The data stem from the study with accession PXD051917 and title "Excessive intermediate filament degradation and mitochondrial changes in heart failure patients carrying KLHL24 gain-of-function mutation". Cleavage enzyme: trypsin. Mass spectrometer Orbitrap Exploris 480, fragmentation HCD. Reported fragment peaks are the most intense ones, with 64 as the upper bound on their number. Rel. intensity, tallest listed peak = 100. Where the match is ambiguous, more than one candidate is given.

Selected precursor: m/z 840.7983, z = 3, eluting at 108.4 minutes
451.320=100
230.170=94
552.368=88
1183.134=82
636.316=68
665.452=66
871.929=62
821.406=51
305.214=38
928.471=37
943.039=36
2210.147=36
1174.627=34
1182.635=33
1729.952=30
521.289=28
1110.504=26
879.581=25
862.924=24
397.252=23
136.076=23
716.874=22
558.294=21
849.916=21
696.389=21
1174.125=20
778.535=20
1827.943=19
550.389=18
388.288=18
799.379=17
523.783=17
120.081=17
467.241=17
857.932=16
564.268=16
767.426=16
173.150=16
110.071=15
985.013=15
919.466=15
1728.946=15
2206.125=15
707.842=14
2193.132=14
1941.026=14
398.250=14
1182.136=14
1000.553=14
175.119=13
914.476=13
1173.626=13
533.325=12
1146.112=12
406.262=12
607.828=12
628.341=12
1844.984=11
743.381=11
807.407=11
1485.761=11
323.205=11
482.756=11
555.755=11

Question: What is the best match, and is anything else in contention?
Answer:
1) [+304.2071]-TDDYGRDLSSVQTLLTK[+304.2071], 0.99

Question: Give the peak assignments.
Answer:
y1	451.32
y2	552.37
b3	636.32
y3	665.45
b13++	871.93
b12++	821.41
tag ion	305.21
b14++	928.47
y14++	943.04
b2	521.29
b7-NH3	1110.50
y5	879.58
b13-H2O++	862.92
Imm-Y	136.08
y4	778.54
b4	799.38
b7++	564.27
b15++	985.01
b14-H2O++	919.47
b10++	707.84
y15++	1000.55
b1	406.26
b7-NH3++	555.76

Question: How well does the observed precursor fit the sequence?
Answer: m/z (calc) = 840.7982; error = +0.1 ppm.